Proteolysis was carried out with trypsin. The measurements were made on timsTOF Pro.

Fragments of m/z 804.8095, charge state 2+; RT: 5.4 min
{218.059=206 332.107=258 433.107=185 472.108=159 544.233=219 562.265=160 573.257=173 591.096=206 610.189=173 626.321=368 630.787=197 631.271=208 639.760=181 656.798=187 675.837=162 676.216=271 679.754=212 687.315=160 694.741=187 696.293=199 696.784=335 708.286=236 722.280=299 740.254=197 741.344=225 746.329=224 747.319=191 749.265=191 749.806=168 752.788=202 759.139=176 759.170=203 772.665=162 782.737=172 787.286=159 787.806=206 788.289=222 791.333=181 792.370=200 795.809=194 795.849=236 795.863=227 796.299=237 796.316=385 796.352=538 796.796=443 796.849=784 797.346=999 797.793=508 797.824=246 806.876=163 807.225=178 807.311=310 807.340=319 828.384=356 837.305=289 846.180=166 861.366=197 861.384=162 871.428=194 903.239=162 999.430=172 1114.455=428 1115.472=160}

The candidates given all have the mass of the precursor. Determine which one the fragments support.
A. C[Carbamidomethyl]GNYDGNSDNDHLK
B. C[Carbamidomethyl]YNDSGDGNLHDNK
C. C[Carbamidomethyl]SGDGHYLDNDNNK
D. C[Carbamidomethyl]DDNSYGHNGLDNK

Option A, C[Carbamidomethyl]GNYDGNSDNDHLK. The matched b and y ions number 9 for A, 1 for B, 0 for C and 0 for D.

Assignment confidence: secure, 99%
Ions assigned:
ion	m/z
y5	626.321
y6	741.344
y7	828.384
y9	999.430
y10	1114.455
y12²⁺	696.293
b2	218.059
b3	332.107
b5	610.189
p-H2O²⁺	795.809
p-NH3²⁺	796.299
p-NH3²⁺ 13C	796.796